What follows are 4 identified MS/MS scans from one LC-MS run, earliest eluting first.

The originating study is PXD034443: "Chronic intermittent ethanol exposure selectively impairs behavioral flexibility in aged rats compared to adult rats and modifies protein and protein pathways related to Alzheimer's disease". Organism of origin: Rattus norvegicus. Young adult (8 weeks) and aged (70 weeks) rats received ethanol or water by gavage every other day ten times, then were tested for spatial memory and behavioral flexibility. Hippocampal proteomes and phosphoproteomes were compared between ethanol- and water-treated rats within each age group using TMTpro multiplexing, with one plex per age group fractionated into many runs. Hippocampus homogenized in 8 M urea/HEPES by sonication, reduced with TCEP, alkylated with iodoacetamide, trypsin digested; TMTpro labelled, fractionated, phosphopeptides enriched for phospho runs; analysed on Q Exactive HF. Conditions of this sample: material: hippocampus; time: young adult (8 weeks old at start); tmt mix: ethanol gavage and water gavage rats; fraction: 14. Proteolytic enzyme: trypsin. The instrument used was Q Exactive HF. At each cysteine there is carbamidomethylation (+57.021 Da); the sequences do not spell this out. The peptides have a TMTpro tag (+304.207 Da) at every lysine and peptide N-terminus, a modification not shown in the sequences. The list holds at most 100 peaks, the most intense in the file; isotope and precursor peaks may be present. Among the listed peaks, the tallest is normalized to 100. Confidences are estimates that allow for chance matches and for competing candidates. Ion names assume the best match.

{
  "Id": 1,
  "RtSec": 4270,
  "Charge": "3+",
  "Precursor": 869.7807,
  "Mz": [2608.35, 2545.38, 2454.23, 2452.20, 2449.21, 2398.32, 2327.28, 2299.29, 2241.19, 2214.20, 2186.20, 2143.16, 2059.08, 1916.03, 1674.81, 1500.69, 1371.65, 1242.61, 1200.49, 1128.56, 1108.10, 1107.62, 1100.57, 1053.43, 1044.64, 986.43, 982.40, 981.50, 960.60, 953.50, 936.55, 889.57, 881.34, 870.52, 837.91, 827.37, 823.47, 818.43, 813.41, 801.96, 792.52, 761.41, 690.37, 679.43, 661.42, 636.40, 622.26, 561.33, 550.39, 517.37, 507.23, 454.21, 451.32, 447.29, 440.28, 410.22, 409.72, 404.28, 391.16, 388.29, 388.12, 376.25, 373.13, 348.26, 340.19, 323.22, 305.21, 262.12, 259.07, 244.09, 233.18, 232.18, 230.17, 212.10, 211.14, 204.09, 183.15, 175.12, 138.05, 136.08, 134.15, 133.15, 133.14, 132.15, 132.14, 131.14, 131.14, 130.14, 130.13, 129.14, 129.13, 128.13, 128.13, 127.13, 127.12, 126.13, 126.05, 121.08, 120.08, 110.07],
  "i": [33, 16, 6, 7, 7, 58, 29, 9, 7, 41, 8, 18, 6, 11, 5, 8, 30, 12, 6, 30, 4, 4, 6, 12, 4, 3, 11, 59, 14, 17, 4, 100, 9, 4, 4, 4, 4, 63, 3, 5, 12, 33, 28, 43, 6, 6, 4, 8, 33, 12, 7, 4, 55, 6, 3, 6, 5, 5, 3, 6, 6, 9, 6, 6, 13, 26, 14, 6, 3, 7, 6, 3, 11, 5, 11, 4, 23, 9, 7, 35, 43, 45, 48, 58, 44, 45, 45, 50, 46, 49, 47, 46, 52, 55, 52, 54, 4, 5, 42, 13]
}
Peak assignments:
451.32  y1 +K
550.39  y2 +V
679.43  y3 +E
792.52  y4 +I
889.57  y5 +P
960.60  y6 +A
376.25  b1 +A
447.29  b2 +A
561.33  b3 +N
690.37  b4 +E
761.41  b5 +A
818.43  b6 +G
981.50  b7 +Y
1128.56  b8 +F
1242.61  b9 +N
1371.65  b10 +E
1500.69  b11 +E
661.42  y3-H2O
348.26  a1
953.50  a7
1100.57  a8
183.15  internal-PI-CO
211.14  internal-PI
244.09  internal-NE
262.12  internal-FN
340.19  internal-PIE
373.13  internal-NEE
391.16  internal-FNE
120.08  imm(F)
136.08  imm(Y)
305.21  intact tag
126.13  tag reporter
127.12  tag reporter
127.13  tag reporter
128.13  tag reporter
128.13  tag reporter
129.13  tag reporter
129.14  tag reporter
130.13  tag reporter
130.14  tag reporter
131.14  tag reporter
131.14  tag reporter
132.14  tag reporter
132.15  tag reporter
133.14  tag reporter
133.15  tag reporter
134.15  tag reporter
121.08  imm(F) isotope
ID: AANEAGYFNEEM[Oxidation]APIEVK (confidence 99%)
Precursor neutral mass: 2606.320 Da

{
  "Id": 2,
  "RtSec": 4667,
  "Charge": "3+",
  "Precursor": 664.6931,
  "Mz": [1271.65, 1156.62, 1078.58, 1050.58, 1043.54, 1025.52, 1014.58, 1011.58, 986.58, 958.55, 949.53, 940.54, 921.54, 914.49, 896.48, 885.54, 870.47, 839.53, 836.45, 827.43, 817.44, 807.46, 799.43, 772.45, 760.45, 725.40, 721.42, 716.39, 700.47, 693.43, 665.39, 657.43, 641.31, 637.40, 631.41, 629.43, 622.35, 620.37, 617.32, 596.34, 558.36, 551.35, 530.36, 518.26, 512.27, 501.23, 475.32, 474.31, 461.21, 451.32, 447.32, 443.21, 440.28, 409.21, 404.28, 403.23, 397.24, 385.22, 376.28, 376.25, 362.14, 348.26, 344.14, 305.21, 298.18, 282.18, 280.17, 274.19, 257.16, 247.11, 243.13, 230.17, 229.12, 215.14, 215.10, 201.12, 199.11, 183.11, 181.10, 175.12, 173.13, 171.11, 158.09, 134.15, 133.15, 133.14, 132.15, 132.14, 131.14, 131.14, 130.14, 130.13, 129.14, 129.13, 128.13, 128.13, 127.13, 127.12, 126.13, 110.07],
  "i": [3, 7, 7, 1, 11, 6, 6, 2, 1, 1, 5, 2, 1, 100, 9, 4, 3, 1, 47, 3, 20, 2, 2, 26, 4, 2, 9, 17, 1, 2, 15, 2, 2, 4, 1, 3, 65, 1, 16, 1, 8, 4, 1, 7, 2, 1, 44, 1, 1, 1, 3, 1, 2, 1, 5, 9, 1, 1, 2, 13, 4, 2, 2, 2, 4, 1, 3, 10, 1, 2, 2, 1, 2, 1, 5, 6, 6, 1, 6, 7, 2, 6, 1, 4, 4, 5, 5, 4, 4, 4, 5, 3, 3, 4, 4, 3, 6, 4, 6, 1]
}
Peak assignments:
175.12  y1 +R
274.19  y2 +V
403.23  y3 +E
518.26  y4 +D
617.32  y5 +V
716.39  y6 +V
817.44  y7 +T
914.49  y8 +P
1043.54  y9 +E
1156.62  y10 +L
1271.65  y11 +D
376.25  b1 +A
475.32  b2 +V
622.35  b3 +M[Oxidation]
721.42  b4 +V
836.45  b5 +D
949.53  b6 +L
1078.58  b7 +E
158.09  y1-NH3
257.16  y2-NH3
385.22  y3-H2O
501.23  y4-NH3
799.43  y7-H2O
896.48  y8-H2O
1025.52  y9-H2O
558.36  b3-CH4SO
657.43  b4-CH4SO
772.45  b5-CH4SO
885.54  b6-CH4SO
1014.58  b7-CH4SO
348.26  a1
447.32  a2
693.43  a4
921.54  a6
1050.58  a7
171.11  internal-PT-CO
173.13  internal-TV-CO
181.10  internal-PT-H2O
183.11  internal-TV-H2O
199.11  internal-PT
201.12  internal-TV
215.10  internal-VD
215.14  internal-LE-CO
229.12  internal-DL
243.13  internal-LE
247.11  internal-VM[Oxidation]
280.17  internal-PTV-H2O
298.18  internal-PTV
344.14  internal-VDE
362.14  internal-M[Oxidation]VD
397.24  internal-PTVV
443.21  internal-VVDE
461.21  internal-VM[Oxidation]VD
512.27  internal-PTVVD
641.31  internal-PTVVDE
305.21  intact tag
126.13  tag reporter
127.12  tag reporter
127.13  tag reporter
128.13  tag reporter
128.13  tag reporter
129.13  tag reporter
129.14  tag reporter
130.13  tag reporter
130.14  tag reporter
131.14  tag reporter
131.14  tag reporter
132.14  tag reporter
132.15  tag reporter
133.14  tag reporter
133.15  tag reporter
134.15  tag reporter
ID: AVM[Oxidation]VDLEPTVVDEVR (confidence 99%)
Precursor neutral mass: 1991.057 Da

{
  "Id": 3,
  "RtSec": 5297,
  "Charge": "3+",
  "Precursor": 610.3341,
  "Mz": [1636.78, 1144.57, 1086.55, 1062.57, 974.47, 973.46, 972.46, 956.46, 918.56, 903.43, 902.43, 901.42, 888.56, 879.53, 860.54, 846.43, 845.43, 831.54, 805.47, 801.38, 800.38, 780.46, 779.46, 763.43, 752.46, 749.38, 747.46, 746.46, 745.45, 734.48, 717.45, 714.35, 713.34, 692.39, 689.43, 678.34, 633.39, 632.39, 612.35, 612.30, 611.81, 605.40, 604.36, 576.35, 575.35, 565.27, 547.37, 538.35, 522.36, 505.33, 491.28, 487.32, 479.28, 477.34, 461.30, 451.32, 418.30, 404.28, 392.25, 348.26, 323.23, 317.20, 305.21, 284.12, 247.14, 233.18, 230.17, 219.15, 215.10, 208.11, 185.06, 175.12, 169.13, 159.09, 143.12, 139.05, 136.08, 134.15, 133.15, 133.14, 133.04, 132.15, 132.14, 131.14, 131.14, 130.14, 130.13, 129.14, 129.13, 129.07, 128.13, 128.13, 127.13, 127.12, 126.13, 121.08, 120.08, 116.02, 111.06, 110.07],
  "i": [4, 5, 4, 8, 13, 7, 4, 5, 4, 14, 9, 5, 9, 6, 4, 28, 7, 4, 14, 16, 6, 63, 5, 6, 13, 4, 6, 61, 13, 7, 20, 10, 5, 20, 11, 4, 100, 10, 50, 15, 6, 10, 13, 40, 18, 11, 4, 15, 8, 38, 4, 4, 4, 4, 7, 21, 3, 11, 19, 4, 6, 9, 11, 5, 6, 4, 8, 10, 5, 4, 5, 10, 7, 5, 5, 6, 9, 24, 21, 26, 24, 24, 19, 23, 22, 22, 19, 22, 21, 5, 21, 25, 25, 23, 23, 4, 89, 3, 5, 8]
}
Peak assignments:
175.12  y1 +R
565.27  y4 +FNE
404.28  b1 +V
461.30  b2 +G
575.35  b3 +N
745.45  b5 +LG
120.08  imm(F)
305.21  intact tag
126.13  tag reporter
127.12  tag reporter
127.13  tag reporter
128.13  tag reporter
128.13  tag reporter
129.13  tag reporter
129.14  tag reporter
130.13  tag reporter
130.14  tag reporter
131.14  tag reporter
131.14  tag reporter
132.14  tag reporter
132.15  tag reporter
133.14  tag reporter
133.15  tag reporter
134.15  tag reporter
121.08  imm(F) isotope
ID: VGNLGLATSFFNER (confidence 99%)
Precursor neutral mass: 1827.980 Da

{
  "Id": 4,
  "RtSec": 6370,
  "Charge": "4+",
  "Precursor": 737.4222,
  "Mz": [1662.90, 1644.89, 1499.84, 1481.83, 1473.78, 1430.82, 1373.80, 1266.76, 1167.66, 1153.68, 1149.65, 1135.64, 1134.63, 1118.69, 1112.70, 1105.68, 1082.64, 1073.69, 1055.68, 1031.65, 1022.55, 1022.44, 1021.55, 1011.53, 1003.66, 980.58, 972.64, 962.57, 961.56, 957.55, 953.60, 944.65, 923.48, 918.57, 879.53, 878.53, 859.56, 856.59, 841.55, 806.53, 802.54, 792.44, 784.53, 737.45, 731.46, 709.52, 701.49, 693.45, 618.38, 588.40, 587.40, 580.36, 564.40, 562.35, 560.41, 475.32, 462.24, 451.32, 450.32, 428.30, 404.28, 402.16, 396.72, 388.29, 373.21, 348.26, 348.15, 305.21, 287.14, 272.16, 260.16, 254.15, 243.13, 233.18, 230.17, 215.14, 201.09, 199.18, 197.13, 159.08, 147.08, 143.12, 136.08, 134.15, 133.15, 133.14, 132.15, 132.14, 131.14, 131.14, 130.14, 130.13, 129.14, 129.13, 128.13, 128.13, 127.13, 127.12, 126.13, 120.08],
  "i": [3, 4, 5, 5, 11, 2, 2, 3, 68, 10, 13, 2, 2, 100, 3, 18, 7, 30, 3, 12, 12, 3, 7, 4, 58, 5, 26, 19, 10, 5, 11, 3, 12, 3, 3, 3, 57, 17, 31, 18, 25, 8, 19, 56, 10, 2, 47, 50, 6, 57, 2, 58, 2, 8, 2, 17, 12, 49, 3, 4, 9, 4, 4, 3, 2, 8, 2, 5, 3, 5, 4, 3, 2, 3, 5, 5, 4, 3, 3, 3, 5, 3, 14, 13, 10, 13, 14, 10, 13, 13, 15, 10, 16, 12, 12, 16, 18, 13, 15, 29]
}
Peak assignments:
451.32  y1 +K
580.36  y2 +E
693.45  y3 +L
806.53  y4 +L
953.60  y5 +F
1082.64  y6 +E
1153.68  y7 +A
1266.76  y8 +L
404.28  b1 +V
475.32  b2 +A
588.40  b3 +L
701.49  b4 +I
802.54  b5 +T
859.56  b6 +G
972.64  b7 +I
1073.69  b8 +T
1373.80  b11 +GQD
1430.82  b12 +G
562.35  y2-H2O
784.53  b5-H2O
841.55  b6-H2O
1055.68  b8-H2O
1112.70  b9-H2O
1499.84  b13-H2O
1662.90  b14-H2O
560.41  a3
944.65  a7
159.08  internal-TG
197.13  internal-IT-H2O
201.09  internal-AE
215.14  internal-IT
243.13  internal-LE
254.15  internal-ITG-H2O
272.16  internal-ITG
287.14  internal-TGQ
348.15  internal-AEF
373.21  internal-TGIT
402.16  internal-TGQD
120.08  imm(F)
136.08  imm(Y)
305.21  intact tag
126.13  tag reporter
127.12  tag reporter
127.13  tag reporter
128.13  tag reporter
128.13  tag reporter
129.13  tag reporter
129.14  tag reporter
130.13  tag reporter
130.14  tag reporter
131.14  tag reporter
131.14  tag reporter
132.14  tag reporter
132.15  tag reporter
133.14  tag reporter
133.15  tag reporter
134.15  tag reporter
ID: VALITGITGQDGSYLAEFLLEK (confidence 99%)
Precursor neutral mass: 2945.660 Da